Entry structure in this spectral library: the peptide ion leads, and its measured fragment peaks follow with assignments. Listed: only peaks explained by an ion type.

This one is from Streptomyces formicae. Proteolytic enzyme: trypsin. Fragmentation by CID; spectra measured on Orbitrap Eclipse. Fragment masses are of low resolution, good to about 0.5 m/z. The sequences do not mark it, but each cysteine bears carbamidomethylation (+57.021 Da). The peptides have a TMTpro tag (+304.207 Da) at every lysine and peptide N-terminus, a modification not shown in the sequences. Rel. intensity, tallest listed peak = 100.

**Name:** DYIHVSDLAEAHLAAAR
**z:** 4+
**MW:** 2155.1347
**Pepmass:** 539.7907
peak_mz	Relative	Annotation
317.20	9	y3
388.25	61	y4
417.21	100	b4(2+)
501.35	60	y5
511.72	19	y10(2+)
567.83	33	b7(2+)
569.28	12	y11(2+)
580.03	34	y16(3+)
583.30	19	b2
590.54	37	b13(3+)
612.83	88	y12(2+)
624.28	20	b8(2+)
638.35	20	y6
660.16	25	b9(2+)
662.32	83	y13(2+)
696.40	61	b3
697.39	16	b3 isotope
724.34	78	b10(2+)
730.80	28	y14(2+)
759.83	56	b11(2+)
838.47	9	y8
Confidence: 99%

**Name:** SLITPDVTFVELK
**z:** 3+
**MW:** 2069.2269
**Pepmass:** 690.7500
peak_mz	Relative	Annotation
451.34	100	y1
452.36	10	y1 isotope
515.82	6	b7(2+)
546.37	3	y2-H2O
557.28	16	b8-H2O(2+)
564.42	38	y2
566.35	13	b8(2+)
618.40	11	b3
630.89	89	b9-H2O(2+)
639.88	13	b9(2+)
675.48	18	y3-H2O
701.53	5	b4-H2O
719.47	16	b4
754.08	100	b11(2+)
792.53	16	y4
793.43	6	y4 isotope
810.42	60	b12(2+)
1030.59	9	b7
1031.65	3	b7 isotope
1113.65	4	b8-H2O
1131.66	8	b8
1278.77	4	b9
Confidence: 99%

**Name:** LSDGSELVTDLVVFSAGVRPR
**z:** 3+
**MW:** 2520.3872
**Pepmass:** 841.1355
peak_mz	Relative	Annotation
418.29	19	b1
503.83	18	b7(2+)
600.86	59	y11(2+)
620.28	38	b3
718.36	19	b11(2+)
725.40	14	y7-NH3
742.54	19	y7
767.35	14	b12(2+)
814.90	15	y15(2+)
872.46	16	y8-NH3
875.41	12	b6-H2O
889.30	12	y8
893.46	38	b6
951.50	100	y18(2+)
971.50	27	y9-NH3
1006.57	17	b7
1007.54	11	b7 isotope
1009.02	15	y19(2+)
1052.56	34	y20(2+)
1174.58	24	b20(2+)
1200.68	31	y11
1321.84	25	b10
1322.76	17	b10 isotope
Confidence: 99%

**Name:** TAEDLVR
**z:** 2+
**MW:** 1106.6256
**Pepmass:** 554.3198
peak_mz	Relative	Annotation
175.10	7	y1
257.08	3	y2-NH3
387.28	84	y3
406.23	3	b1
477.27	2	b2
502.34	18	y4
545.30	25	prec-H2O(2+)
606.34	17	b3
702.39	3	y6
721.39	100	b4
722.41	4	b4 isotope
834.52	23	b5
933.53	25	b6
934.46	2	b6 isotope
Confidence: 99%